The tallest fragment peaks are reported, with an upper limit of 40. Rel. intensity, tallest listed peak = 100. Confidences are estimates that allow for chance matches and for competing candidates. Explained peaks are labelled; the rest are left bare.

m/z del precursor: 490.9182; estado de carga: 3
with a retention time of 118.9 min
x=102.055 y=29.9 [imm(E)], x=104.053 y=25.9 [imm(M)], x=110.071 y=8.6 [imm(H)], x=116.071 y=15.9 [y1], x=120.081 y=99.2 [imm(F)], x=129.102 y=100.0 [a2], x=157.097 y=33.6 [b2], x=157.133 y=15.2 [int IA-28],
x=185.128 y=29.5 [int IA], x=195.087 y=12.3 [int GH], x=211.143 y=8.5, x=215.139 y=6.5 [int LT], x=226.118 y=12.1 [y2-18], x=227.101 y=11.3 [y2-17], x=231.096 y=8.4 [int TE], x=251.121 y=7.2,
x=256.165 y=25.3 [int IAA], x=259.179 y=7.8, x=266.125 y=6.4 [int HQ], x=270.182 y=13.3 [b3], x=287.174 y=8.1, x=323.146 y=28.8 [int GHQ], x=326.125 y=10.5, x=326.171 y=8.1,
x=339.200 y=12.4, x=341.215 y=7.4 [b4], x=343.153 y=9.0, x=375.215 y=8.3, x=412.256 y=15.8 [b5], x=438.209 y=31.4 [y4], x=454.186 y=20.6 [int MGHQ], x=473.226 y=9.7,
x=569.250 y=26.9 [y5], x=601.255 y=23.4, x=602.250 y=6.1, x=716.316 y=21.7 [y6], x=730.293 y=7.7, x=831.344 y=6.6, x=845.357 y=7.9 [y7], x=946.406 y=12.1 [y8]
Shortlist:
#1 GVIAALTEFMGHQP (very high, 99%)
Formula: C66H103N17O19S
Mass error: -0.6 ppm

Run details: The peptides result from digestion with trypsin. Measured on Orbitrap Exploris 480 (HCD).